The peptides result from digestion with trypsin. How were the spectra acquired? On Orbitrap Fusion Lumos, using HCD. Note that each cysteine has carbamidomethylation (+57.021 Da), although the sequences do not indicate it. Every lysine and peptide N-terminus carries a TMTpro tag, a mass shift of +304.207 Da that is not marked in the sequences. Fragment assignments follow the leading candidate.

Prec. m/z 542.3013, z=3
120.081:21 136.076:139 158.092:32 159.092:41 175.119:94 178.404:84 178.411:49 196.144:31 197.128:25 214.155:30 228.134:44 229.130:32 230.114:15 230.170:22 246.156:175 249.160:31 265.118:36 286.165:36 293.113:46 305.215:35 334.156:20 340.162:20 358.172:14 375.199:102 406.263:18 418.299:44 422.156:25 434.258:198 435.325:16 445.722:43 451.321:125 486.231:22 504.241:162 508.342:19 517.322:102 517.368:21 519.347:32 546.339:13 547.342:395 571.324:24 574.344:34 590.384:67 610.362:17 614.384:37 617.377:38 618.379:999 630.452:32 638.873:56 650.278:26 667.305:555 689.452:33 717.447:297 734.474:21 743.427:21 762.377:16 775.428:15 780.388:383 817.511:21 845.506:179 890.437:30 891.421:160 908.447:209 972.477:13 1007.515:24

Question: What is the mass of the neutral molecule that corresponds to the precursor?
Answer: The m/z less the proton mass (1.00728), all multiplied by 3, is 1623.882 Da.

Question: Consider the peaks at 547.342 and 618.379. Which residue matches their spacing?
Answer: Gap: 71.037 | Match: alanine (A) | Residue mass: 71.037

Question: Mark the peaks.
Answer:
175.12 y1
246.16 y2
375.20 y3
504.24 y4
667.31 y5
334.16 y5++
780.39 y6
908.45 y7
1007.52 y8
434.26 b1
547.34 b2
618.38 b3
717.45 b4
845.51 b5
158.09 y1-NH3
229.13 y2-NH3
358.17 y3-NH3
486.23 y4-H2O
650.28 y5-NH3
762.38 y6-H2O
890.44 y7-H2O
891.42 y7-NH3
445.72 y7-H2O++
406.26 a1
519.35 a2
590.38 a3
689.45 a4
817.51 a5
228.13 int VQ
265.12 int YE-CO
293.11 int YE
422.16 int YEE
136.08 imm. Y
305.22 tag ion

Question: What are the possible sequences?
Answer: ELAVQIYEEAR
Estimated confidence: 99%

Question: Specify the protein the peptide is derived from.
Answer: ATP-dependent RNA helicase DDX3X (DDX3X, O00571), residues 277 to 287 (other genes whose proteins hold it: 1).

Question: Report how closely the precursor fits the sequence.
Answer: The error is +1.7 ppm relative to the theoretical m/z of 542.3004.

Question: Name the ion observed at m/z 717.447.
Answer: What appears at m/z 717.447 is b4, namely the first 4 residues (ELAV), charge 1+.

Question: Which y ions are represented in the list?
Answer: y1, y2, y3, y4, y5, y6, y7 and y8.